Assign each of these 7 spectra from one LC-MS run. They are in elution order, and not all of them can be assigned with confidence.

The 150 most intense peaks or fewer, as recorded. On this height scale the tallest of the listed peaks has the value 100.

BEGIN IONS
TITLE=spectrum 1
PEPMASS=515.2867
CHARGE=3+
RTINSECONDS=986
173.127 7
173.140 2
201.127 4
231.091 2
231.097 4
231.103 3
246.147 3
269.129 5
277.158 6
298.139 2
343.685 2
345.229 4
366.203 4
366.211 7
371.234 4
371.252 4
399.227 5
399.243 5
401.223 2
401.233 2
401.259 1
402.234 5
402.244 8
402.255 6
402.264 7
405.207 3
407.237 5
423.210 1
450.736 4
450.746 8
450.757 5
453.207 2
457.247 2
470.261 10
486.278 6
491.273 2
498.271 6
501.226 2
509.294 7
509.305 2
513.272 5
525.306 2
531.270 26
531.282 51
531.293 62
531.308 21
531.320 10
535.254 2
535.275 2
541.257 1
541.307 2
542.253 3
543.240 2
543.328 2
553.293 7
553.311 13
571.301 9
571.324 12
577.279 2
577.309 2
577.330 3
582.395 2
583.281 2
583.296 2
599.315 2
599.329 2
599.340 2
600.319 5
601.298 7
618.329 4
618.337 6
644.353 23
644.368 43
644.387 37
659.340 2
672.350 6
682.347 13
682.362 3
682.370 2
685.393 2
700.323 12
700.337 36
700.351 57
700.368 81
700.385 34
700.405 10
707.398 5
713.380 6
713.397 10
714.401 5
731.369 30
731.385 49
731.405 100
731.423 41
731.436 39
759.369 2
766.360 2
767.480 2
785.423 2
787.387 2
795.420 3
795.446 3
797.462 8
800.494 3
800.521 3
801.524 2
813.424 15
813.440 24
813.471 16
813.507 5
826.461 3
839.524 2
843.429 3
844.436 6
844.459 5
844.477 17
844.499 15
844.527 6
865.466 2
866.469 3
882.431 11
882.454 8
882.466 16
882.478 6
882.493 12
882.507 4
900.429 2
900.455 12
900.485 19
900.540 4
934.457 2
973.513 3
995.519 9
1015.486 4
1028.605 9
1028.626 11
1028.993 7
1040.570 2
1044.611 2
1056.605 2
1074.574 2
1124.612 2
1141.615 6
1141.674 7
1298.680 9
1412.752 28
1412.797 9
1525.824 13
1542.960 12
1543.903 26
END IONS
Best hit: WRPLM(ox)LSWVNLL
How sure: 45%
Could also be: none close
Observed mass: 1542.838 Da
Fragment matches:
644.37 y5
731.41 y6
844.50 y7
401.22 y10+++
553.31 b4
277.16 b4++
700.37 b5
813.44 b6
407.24 b6++
900.49 b7
450.75 b7++
1412.75 b11
713.40 y6-H2O
826.46 y7-H2O
973.51 y8-H2O
423.21 b3-NH3
682.35 b5-H2O
795.45 b6-H2O
882.47 b7-H2O
535.28 b8-NH3++
509.29 precursor-H2O+++
486.28 int LSWV
714.40 y6-H2O M+1

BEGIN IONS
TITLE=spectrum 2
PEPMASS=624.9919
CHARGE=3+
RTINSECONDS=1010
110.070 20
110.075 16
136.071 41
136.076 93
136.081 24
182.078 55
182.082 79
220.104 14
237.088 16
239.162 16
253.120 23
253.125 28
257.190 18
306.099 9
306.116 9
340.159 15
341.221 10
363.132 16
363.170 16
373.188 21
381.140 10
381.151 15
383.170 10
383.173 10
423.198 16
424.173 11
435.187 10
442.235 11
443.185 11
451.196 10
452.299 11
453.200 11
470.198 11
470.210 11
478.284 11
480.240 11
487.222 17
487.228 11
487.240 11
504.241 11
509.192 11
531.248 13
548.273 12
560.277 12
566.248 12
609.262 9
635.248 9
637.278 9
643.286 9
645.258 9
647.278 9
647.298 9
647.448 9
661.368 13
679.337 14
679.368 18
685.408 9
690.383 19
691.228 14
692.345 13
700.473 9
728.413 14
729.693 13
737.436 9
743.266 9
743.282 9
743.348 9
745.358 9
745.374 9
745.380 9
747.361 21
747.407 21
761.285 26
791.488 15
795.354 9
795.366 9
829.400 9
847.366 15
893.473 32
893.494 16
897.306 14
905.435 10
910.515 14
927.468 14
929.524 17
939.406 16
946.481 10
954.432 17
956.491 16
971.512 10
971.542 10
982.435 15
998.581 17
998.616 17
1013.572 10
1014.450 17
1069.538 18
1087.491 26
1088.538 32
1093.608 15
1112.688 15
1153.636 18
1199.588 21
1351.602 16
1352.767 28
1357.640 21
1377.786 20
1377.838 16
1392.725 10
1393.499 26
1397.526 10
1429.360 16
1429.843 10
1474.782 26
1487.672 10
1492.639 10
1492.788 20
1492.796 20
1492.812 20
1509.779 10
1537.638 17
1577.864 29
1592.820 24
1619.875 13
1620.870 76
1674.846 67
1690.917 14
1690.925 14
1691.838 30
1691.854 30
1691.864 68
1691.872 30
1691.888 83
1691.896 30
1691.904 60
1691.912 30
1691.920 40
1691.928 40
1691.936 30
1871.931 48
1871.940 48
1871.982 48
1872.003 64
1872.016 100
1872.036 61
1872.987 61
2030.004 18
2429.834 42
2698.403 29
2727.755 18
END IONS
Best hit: NPQFIKATIVHQDQAY
How sure: 99%
Could also be: none close
Species: Homo sapiens; Observed mass: 1871.954 Da
Fragment matches:
182.08 y1
253.12 y2
381.15 y6++
487.24 y8++
340.16 b3
487.23 b4
728.41 b6
1013.57 b9
1112.69 b10
1377.79 b12
1492.79 b13
1620.87 b14
1691.89 b15
363.17 y3-H2O
470.21 b4-NH3
442.24 b8-NH3++
1474.78 b13-H2O
1674.85 b15-NH3
1872.99 precursor
373.19 int PQF
443.19 int QDQA
478.28 int IVHQ
685.41 int PQFIKA
110.07 imm H
136.08 imm Y

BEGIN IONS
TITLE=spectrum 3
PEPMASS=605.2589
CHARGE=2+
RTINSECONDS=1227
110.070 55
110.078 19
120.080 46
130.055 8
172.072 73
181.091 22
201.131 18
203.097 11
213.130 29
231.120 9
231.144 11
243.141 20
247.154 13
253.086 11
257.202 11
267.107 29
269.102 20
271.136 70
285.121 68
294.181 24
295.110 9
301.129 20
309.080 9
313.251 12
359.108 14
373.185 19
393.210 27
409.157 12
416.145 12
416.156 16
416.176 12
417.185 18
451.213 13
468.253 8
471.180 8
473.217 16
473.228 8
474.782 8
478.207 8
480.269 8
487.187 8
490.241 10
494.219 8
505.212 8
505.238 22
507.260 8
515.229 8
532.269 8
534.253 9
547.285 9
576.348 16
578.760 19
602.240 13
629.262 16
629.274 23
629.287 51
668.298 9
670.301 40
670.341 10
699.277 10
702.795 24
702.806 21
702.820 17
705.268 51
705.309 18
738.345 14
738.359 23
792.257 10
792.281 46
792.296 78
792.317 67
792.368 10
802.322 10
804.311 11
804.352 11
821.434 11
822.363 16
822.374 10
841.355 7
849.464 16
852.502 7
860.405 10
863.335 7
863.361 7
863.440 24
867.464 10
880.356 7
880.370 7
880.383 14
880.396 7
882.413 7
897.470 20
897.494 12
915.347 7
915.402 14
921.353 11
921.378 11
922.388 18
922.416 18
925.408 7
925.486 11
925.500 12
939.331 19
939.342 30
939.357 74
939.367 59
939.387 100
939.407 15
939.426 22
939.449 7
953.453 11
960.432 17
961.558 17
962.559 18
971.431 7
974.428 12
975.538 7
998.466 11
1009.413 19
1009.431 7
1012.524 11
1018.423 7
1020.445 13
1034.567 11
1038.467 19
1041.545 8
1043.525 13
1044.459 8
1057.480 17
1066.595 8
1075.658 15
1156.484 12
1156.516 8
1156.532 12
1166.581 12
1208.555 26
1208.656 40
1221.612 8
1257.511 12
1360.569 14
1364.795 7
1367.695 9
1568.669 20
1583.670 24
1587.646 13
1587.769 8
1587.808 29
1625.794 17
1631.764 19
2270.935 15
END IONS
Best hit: GNVFSCSVMHE
How sure: 98%
Could also be: none close
Observed mass: 1208.503 Da
Fragment matches:
285.12 y2
416.16 y3
515.23 y4
602.24 y5
705.27 y6
792.30 y7
939.37 y8
1038.47 y9
172.07 b2
271.14 b3
505.24 b5
925.41 b9
267.11 y2-H2O
921.35 y8-H2O
1020.45 y9-H2O
1044.46 b10-H2O
243.14 a3
110.07 imm H
120.08 imm F

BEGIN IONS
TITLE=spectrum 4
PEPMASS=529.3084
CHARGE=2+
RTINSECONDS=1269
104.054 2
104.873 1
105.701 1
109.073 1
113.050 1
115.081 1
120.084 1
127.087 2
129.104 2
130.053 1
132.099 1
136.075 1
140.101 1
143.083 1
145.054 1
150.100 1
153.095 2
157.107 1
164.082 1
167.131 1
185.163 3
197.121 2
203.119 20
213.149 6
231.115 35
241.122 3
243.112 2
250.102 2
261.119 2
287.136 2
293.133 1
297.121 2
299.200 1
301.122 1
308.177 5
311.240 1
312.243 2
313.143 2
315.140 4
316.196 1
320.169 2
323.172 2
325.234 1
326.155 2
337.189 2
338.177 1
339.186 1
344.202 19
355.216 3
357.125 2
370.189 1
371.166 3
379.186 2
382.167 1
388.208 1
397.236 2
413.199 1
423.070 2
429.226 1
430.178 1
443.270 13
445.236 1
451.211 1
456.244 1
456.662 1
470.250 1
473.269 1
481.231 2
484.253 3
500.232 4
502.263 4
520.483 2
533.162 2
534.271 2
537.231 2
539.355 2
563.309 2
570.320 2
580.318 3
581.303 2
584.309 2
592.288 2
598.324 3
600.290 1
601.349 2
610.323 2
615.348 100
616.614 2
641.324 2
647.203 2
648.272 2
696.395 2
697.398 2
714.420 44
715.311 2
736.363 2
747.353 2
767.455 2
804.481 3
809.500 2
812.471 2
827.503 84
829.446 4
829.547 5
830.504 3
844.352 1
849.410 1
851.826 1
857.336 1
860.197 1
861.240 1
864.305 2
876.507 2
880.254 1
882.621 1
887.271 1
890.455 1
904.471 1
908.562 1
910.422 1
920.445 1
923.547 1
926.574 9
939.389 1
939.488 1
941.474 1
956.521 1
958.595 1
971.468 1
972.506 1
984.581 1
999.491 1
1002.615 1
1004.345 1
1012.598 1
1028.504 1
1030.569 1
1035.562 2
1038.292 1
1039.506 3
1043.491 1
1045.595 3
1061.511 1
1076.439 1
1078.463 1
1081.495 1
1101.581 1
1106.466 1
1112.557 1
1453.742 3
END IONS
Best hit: MVIVPTREL
How sure: 85%
Could also be: none close
Species: Homo sapiens; Observed mass: 1056.602 Da
Fragment matches:
615.35 y5
308.18 y5++
714.42 y6
827.50 y7
926.57 y8
231.12 b2
344.20 b3
443.27 b4
598.32 y5-NH3
809.50 y7-H2O
908.56 y8-H2O
203.12 a2
355.22 int PTR
484.25 int PTRE
104.05 imm M

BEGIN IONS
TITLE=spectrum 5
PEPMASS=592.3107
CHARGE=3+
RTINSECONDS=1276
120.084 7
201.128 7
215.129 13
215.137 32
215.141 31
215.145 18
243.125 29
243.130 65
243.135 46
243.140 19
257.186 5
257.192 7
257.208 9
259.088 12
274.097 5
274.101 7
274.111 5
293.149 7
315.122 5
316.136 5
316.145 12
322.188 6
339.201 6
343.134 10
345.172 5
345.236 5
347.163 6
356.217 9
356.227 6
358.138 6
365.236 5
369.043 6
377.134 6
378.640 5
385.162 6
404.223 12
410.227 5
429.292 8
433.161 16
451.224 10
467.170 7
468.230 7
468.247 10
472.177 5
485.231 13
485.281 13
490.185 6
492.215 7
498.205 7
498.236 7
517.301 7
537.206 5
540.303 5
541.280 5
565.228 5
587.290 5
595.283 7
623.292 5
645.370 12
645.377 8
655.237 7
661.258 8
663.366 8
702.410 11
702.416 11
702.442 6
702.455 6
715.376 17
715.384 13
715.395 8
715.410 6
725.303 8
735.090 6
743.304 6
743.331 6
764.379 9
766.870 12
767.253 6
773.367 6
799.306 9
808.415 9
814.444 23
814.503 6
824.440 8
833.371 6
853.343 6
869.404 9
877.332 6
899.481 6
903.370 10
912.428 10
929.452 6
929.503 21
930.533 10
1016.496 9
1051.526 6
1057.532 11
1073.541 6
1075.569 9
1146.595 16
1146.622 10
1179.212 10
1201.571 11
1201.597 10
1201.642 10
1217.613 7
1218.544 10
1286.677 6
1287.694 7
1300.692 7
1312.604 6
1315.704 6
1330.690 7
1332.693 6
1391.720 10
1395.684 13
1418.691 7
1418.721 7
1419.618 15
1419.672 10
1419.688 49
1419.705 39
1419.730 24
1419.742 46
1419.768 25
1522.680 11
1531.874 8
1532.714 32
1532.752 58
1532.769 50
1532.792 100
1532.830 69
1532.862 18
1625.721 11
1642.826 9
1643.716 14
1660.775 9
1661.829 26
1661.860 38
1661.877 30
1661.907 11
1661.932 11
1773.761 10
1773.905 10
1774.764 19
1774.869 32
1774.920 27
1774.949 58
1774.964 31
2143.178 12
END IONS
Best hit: IEISDASEVEKEINKA
How sure: 99%
Could also be: none close
Species: Homo sapiens; Observed mass: 1773.910 Da
Fragment matches:
702.42 y6
930.53 y8
1146.60 y10
1217.61 y11
1332.69 y12
1419.69 y13
1532.77 y14
766.87 y14++
1661.83 y15
243.14 b2
356.22 b3
1073.54 b10
1201.60 b11
1330.69 b12
201.13 y2-NH3
814.44 y7-NH3
1312.60 b12-H2O
215.14 a2
1774.92 precursor

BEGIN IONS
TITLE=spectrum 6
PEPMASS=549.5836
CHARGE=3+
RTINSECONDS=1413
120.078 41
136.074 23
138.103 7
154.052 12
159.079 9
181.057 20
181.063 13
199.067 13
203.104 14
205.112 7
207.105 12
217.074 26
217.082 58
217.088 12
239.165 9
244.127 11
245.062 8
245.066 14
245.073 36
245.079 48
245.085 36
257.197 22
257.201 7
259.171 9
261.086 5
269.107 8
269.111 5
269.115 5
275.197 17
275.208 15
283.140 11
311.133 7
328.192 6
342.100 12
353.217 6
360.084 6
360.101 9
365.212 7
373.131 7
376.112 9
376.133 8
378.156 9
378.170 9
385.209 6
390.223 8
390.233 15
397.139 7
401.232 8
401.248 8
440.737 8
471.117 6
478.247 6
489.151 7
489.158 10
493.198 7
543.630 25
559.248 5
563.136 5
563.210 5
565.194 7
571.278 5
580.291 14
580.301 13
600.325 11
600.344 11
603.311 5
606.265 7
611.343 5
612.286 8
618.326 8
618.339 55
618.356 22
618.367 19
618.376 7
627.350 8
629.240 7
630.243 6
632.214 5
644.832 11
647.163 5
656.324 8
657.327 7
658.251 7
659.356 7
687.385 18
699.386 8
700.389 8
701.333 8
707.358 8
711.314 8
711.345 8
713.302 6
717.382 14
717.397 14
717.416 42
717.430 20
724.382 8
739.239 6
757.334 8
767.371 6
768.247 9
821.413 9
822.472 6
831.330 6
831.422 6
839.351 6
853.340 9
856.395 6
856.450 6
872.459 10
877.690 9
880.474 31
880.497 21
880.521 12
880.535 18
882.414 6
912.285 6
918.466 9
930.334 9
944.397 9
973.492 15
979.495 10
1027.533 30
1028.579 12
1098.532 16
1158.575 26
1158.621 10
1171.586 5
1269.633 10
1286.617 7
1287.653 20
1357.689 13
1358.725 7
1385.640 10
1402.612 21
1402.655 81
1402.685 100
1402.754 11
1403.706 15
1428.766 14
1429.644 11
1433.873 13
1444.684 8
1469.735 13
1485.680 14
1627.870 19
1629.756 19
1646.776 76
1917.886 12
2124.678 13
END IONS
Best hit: DEDEMFYVDLDKK
How sure: 99%
Could also be: none close
Species: Homo sapiens; Observed mass: 1645.729 Da
Fragment matches:
275.21 y2
138.10 y2++
390.23 y3
618.34 y5
717.42 y6
880.47 y7
440.74 y7++
1027.53 y8
1158.58 y9
1287.65 y10
1402.66 y11
245.08 b2
360.10 b3
489.16 b4
930.33 b7
257.20 y2-H2O
600.34 y5-H2O
699.39 y6-H2O
571.28 y9-NH3++
1269.63 y10-H2O
1385.64 y11-NH3
757.33 y12-H2O++
342.10 b3-H2O
471.12 b4-H2O
912.29 b7-H2O
217.08 a2
328.19 int VDL
376.11 int DEM
378.17 int YVD
120.08 imm F
136.07 imm Y

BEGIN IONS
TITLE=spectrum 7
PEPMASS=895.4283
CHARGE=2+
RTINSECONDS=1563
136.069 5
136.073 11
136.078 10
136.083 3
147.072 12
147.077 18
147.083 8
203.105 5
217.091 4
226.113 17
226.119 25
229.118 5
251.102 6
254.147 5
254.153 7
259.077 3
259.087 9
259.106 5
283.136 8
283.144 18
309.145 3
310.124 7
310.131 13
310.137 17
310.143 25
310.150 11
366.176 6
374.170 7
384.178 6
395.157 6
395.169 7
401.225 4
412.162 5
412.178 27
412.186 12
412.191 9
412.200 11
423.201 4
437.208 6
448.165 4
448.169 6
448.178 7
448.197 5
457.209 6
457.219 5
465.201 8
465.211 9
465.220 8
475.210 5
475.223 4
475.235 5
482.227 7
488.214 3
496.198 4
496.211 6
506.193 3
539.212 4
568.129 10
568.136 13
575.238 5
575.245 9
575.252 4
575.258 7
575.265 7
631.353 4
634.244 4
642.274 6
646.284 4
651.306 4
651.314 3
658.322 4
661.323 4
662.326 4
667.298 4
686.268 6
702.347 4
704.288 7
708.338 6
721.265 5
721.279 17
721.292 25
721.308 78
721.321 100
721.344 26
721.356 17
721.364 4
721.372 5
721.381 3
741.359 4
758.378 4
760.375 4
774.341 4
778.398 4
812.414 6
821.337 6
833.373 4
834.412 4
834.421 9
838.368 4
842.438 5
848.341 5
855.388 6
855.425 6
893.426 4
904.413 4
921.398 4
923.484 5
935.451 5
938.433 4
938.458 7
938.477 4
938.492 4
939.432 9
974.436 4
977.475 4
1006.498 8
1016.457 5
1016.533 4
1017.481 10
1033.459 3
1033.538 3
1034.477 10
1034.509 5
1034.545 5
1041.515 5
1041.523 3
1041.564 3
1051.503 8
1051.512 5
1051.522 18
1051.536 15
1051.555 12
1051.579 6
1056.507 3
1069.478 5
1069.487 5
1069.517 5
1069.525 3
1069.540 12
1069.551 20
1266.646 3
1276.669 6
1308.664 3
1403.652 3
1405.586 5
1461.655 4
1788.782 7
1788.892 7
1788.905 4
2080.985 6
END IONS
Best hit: GPVNNPEFTIPQGEYQ
How sure: 99%
Could also be: none close
Species: Homo sapiens; Observed mass: 1788.842 Da
Fragment matches:
147.08 y1
310.14 y2
496.21 y4
721.32 y6
834.42 y7
935.45 y8
1308.66 y11
254.15 b3
482.23 b5
708.34 b7
855.39 b8
1069.54 b10
704.29 y6-NH3
1405.59 y12-NH3
465.21 b5-NH3
838.37 b8-NH3
938.46 b9-H2O
939.43 b9-NH3
1051.52 b10-H2O
1276.67 b12-H2O
283.14 int PQG
374.17 int PEF
412.19 int PQGE
475.22 int PEFT
488.21 int NPEF
575.25 int PQGEY
651.31 int PVNNPE
136.08 imm Y

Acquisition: The sample material stems from Homo sapiens. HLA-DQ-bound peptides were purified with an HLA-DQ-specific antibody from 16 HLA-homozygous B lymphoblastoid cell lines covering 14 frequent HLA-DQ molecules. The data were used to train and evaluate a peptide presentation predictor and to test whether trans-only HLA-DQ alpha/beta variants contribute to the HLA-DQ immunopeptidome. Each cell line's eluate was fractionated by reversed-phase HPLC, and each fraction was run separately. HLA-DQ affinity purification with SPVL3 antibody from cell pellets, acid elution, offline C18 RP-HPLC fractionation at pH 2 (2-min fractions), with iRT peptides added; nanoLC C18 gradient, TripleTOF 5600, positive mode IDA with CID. Conditions of this sample: run type: fraction series; strain: IHW09031; material: HLA-homozygous B lymphoblastoid cells; medium: RPMI with 15% fetal bovine serum and sodium pyruvate; extract: HLA-DQ-bound peptides (SPVL3 antibody affinity eluate); fraction: RP-HPLC fraction 21. The peptides were analyzed without enzymatic digestion. The instrument in this experiment was TripleTOF 5600.